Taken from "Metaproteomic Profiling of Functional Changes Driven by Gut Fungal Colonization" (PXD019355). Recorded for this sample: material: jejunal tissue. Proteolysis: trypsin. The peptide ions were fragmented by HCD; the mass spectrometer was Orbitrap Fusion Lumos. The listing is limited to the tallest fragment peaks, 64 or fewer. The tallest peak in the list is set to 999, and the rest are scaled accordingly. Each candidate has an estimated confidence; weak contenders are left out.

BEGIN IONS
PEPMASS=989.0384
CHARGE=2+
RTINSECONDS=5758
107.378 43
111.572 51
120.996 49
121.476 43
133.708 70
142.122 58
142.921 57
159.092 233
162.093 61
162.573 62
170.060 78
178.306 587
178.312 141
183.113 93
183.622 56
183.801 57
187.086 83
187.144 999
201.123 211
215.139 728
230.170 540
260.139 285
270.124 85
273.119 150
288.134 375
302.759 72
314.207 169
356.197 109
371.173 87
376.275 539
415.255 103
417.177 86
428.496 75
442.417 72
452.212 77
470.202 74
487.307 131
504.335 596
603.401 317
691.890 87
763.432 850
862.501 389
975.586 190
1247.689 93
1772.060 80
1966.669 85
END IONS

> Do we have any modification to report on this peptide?
Yep: carbamidomethylation on C12 and a TMT 6/10/11-plex tag on K15.

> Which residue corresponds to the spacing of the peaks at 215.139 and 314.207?
It works out to 99.068, which fits valine (V) (residue mass 99.068).

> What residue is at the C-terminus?
It is lysine (K).

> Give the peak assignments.
imm W (159.092) | internal-VT-H2O (183.113) | a2 (187.144) | internal-VT (201.123) | b2 (215.139) | cleaved tag (230.170) | internal-TW-CO (260.139) | internal-TW-H2O (270.124) | internal-GNT (273.119) | internal-TW (288.134) | b3 (314.207) | y1 (376.275) | b4 (415.255) | internal-TWE (417.177) | y2-NH3 (487.307) | y2 (504.335) | y3 (603.401) | y4 (763.432) | y5 (862.501) | y6 (975.586) | y9 (1247.689)

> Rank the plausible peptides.
TLVTWEGNTLVC[Carbamidomethyl]VQK[TMT6plex]
Certainty: 99%

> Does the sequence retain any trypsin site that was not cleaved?
Missed sites: 0.